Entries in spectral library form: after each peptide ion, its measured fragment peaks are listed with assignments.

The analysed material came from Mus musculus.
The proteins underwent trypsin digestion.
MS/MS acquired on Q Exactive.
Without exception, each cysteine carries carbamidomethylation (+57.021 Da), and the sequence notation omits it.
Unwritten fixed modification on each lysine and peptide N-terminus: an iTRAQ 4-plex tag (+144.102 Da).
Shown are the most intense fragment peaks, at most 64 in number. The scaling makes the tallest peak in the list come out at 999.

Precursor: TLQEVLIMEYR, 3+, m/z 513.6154
102.06	58	immonium E
110.07	71	?
120.08	129	?
136.08	286	immonium Y
145.11	106	cleaved tag
158.09	87	y1-NH3
159.09	43	?
163.12	30	?
169.13	35	?
175.12	219	y1
183.11	34	?
199.07	50	?
199.18	83	internal LI-CO
206.09	40	?
217.14	54	internal IM-CO
226.12	40	?
227.10	75	?
227.18	43	internal LI
232.14	103	?
233.10	29	internal ME-CO
241.08	61	?
245.13	34	internal IM
246.16	78	b1
261.09	59	internal ME
291.21	146	?
308.67	33	?
321.15	129	y2-NH3
338.18	390	y2
351.21	39	?
359.24	152	b2
374.17	30	internal IME
376.27	78	?
378.25	52	?
379.21	74	?
432.19	35	?
459.30	58	a3
467.23	175	y3
476.30	38	?
479.30	69	?
486.30	28	?
487.30	370	b3
496.29	40	?
545.32	45	?
563.33	46	?
572.28	85	?
581.24	41	y4-NH3
588.35	103	a4
592.38	44	?
598.27	607	y4
614.34	64	?
616.34	999	b4
626.40	119	?
685.36	82	?
687.42	50	a5
689.35	44	?
711.35	515	y5
715.41	452	b5
731.42	41	?
798.45	45	?
814.45	30	?
824.43	373	y6
828.49	102	b6
852.41	40	?
923.44	52	?
Estimated confidence: 99%

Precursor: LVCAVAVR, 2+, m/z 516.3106
102.06	38	?
110.07	125	?
120.08	54	?
133.04	54	immonium C(cam)
136.08	48	?
143.12	34	?
145.11	283	cleaved tag
145.11	96	?
158.09	92	y1-NH3
163.12	33	?
175.12	491	y1
230.20	100	a1
232.07	47	internal CA
246.16	72	?
255.15	55	?
257.16	58	y2-NH3
258.19	183	b1
268.08	51	?
272.17	57	?
274.15	102	?
289.16	38	?
291.21	181	?
292.18	37	?
296.07	50	?
314.08	46	?
328.20	67	y3-NH3
331.14	143	internal VCA
345.22	47	y3
348.24	286	?
357.26	66	b2
388.23	91	?
402.18	64	internal CAVA
421.22	32	?
425.11	32	?
426.28	45	y4-H2O
430.21	32	internal VCAV
444.23	48	?
444.29	69	y4
451.24	34	?
463.26	57	?
492.29	42	?
496.26	36	?
497.32	44	?
501.25	55	?
501.31	46	?
519.25	54	?
576.28	48	?
588.33	204	b4
610.33	51	?
646.37	42	?
660.31	35	?
675.36	465	y6
683.32	49	?
687.40	131	b5
728.33	34	?
729.34	63	?
736.31	50	?
746.34	40	?
747.35	78	?
757.40	101	y7-NH3
758.44	88	b6
774.43	690	y7
886.44	93	?
887.51	999	?
Estimated confidence: 98%